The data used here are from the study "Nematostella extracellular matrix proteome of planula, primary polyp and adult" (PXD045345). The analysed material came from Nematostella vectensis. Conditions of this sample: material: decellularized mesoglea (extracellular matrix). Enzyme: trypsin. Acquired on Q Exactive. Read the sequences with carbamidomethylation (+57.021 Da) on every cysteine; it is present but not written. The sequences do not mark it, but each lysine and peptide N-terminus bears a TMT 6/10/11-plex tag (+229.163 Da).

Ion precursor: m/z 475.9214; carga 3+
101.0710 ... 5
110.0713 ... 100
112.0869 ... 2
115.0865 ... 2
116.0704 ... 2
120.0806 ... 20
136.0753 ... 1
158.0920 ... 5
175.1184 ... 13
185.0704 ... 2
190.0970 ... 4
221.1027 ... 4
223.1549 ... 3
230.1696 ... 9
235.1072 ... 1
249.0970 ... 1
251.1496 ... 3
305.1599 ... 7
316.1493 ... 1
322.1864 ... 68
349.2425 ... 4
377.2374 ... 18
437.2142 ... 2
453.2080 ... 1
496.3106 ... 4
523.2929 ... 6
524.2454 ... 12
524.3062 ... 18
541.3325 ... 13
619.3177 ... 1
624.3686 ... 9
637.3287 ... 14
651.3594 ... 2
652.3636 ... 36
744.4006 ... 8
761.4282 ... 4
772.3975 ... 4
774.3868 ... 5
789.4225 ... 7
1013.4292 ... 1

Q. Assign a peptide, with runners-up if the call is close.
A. FFQHLSDFR - 99%

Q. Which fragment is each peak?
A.
101.0710,immonium Q
110.0713,immonium H
112.0869,immonium R-17
120.0806,immonium F
158.0920,y1-17
175.1184,y1
223.1549,internal HL-28
230.1696,cleaved tag
251.1496,internal HL
305.1599,y2-17
316.1493,internal LSD
322.1864,y2
349.2425,a1
377.2374,b1
437.2142,y3
453.2080,internal HLSD
496.3106,a2
524.2454,y4
524.3062,b2
619.3177,y5-18
624.3686,a3
637.3287,y5
652.3636,b3
761.4282,a4
772.3975,b4-17
774.3868,y6
789.4225,b4

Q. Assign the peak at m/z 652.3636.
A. What appears at m/z 652.3636 is b3, namely the first 3 residues (FFQ), charge 1+.